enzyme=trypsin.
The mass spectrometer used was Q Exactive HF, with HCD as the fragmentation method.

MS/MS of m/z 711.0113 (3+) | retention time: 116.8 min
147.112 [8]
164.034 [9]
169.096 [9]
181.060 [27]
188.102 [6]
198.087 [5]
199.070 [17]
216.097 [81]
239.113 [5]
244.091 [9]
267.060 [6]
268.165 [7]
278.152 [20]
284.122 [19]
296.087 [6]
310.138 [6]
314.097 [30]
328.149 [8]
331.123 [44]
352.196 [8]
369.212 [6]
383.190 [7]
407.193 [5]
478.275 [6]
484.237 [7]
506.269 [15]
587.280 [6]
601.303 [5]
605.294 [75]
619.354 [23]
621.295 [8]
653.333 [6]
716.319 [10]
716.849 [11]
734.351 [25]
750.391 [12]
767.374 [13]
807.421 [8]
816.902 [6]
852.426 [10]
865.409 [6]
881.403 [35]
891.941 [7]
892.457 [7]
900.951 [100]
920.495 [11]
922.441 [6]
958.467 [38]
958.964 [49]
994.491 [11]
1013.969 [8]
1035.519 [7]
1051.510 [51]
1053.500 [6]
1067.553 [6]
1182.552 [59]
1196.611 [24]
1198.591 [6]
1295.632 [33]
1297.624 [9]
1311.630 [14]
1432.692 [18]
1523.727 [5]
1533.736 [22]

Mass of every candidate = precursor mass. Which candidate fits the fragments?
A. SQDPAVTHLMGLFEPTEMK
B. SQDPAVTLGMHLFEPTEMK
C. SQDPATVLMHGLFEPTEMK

Option A, SQDPAVTHLMGLFEPTEMK. Matched b and y ions stand at 19 for A, 17 for B and 16 for C.

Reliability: 99%
Assigned peaks: {"147.112": "y1+", "169.096": "int PA", "188.102": "a2+", "198.087": "b2-H2O+", "199.070": "b2-NH3+", "216.097": "b2+", "239.113": "int TH", "244.091": "int QD", "268.165": "int PAV", "278.152": "y2+", "284.122": "int DPA", "310.138": "int EPT-H2O", "314.097": "b3-NH3+", "328.149": "int EPT", "331.123": "b3+", "352.196": "int THL", "369.212": "int PAVT", "383.190": "int DPAV", "407.193": "y3+", "506.269": "int PAVTH", "587.280": "y5-H2O+", "605.294": "y5+", "619.354": "int PAVTHL", "716.319": "y6-H2O+", "716.849": "y12++", "767.374": "y13++", "816.902": "y14++", "852.426": "y15++", "881.403": "y7+", "891.941": "y16-H2O++", "900.951": "y16++", "958.467": "y17++", "958.964": "y17++ iso1", "994.491": "y8+", "1051.510": "y9+", "1182.552": "y10+", "1295.632": "y11+", "1432.692": "y12+", "1533.736": "y13+"}